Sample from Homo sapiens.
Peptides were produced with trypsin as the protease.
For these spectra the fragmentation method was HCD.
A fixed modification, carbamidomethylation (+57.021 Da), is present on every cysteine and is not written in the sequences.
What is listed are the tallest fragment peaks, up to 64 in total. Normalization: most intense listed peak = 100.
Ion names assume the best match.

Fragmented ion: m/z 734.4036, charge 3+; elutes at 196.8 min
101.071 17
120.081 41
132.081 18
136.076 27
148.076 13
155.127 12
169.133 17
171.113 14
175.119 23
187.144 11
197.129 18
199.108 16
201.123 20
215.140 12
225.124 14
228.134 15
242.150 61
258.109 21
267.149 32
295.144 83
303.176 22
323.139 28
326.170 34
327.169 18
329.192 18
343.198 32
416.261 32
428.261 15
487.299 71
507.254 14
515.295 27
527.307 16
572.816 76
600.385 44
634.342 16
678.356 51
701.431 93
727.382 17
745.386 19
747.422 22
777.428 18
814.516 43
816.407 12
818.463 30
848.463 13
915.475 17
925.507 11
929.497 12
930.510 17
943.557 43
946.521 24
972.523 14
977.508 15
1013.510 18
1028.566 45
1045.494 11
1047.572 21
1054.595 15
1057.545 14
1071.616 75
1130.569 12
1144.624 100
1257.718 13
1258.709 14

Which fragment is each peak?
[(175.119, "y1"), (303.176, "y2"), (416.261, "y3"), (487.299, "y4"), (600.385, "y5"), (701.431, "y6"), (814.516, "y7"), (943.557, "y8"), (1071.616, "y9"), (1257.718, "y11"), (242.150, "b2"), (343.198, "b3"), (745.386, "b7"), (1054.595, "y9-NH3"), (527.307, "y9-H2O^2"), (225.124, "b2-NH3"), (326.170, "b3-NH3"), (727.382, "b7-H2O"), (1013.510, "b10-H2O"), (171.113, "int. TP-CO"), (187.144, "int. LT-CO"), (197.129, "int. LT-H2O"), (199.108, "int. TP"), (215.140, "int. LT"), (228.134, "int. VQ"), (258.109, "int. QE"), (327.169, "int. QTP"), (101.071, "imm. Q"), (120.081, "imm. F")]

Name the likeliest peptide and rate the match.
- LQTPASFAQSVQELTIALQR, near certain, 99%

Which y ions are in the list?
y1, y2, y3, y4, y5, y6, y7, y8, y9 and y11.

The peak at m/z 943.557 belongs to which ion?
Ion y8 is the peak at m/z 943.557: the last 8 residues (ELTIALQR), charge 1+.